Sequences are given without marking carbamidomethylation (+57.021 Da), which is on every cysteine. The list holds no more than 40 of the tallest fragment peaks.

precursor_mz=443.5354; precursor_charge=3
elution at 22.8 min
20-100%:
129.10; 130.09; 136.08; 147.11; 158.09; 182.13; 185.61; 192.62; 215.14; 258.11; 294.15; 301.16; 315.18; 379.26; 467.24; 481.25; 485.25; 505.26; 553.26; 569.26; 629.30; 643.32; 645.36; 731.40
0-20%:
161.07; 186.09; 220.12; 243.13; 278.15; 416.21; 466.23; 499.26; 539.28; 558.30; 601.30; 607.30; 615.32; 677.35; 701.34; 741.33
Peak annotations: 147.11 y1, 278.15 y2, 466.23 y4, 553.26 y5, 301.16 b2, 485.25 b4, 629.30 b6, 129.10 y1-H2O, 130.09 y1-NH3, 467.24 b4-H2O, 601.30 a6
Best hit: [+43.0058]-RTPSSGM[+15.9949]SSTMK [0.90]
Modifications: carbamylation on the N-terminus and oxidation on M7 | Elemental formula: C50H89N17O21S2 | Theoretical neutral mass: 1327.5860 Da | Error: -1.3 ppm | Bonds covered: 7 of 11 | Order not shown by the fragments: R1-T2, P3-S4, S5-G6, S9-T10

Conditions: Digestion protease: trypsin. The instrument was Orbitrap Exploris 480, and the fragmentation method was HCD.